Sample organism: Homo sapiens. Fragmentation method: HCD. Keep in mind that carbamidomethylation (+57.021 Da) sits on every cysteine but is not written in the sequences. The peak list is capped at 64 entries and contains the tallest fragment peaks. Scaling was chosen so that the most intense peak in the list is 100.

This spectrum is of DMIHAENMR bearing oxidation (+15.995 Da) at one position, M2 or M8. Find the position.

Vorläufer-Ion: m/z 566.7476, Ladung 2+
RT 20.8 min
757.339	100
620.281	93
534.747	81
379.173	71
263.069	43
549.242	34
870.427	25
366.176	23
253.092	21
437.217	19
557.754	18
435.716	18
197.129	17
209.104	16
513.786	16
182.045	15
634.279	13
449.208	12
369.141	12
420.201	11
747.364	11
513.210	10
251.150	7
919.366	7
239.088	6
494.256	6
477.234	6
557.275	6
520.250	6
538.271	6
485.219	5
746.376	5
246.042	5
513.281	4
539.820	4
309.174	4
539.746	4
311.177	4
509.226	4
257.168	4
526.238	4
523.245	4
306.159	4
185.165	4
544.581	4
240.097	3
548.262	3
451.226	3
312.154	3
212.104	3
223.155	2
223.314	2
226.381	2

Checked against y6++ at 379.173, y5 at 620.281 and y6 at 757.339: M2 fits, no fit for M8. So it is M2: DM(+15.99)IHAENMR.

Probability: 99%
Fragment matches: y6 at 757.339 | y5 at 620.281 | precursor-CH4SO++ at 534.747 | y6++ at 379.173 | b2 at 263.069 | y4 at 549.242 | y7 at 870.427 | y7++ at 435.716 | int HA at 209.104 | y3 at 420.201 | b4 at 513.210 | int IH at 251.150 | b5-CH4SO at 520.250 | a4 at 485.219 | y2 at 306.159 | int IHAE at 451.226 | b3-CH4SO at 312.154 | int IH-CO at 223.155